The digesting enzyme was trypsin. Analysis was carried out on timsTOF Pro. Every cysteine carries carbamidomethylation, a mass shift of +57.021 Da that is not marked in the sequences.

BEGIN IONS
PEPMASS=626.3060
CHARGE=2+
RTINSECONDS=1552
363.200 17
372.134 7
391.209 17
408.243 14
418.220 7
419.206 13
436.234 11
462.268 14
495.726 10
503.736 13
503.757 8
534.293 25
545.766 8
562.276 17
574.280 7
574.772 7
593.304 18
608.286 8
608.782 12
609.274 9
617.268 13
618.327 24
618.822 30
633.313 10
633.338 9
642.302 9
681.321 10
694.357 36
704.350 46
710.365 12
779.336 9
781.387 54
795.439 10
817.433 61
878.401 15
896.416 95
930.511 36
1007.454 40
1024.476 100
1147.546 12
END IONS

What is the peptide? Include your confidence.
- NLQDSTMVTSR - confident, 99%

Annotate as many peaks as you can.
y3 at 363.200; y4 at 462.268; y9-H2O++ at 503.736; y5 at 593.304; y6 at 694.357; y7 at 781.387; y8-H2O at 878.401; y8 at 896.416; y9-NH3 at 1007.454; y9 at 1024.476

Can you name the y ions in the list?
y3, y4, y5, y6, y7, y8 and y9.

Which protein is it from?
Chorein N-terminal domain-containing protein (EDS130_LOCUS21770, A0A814RPU9, Adineta ricciae), residues 223 to 233 (not unique: other genes encoding it, 2).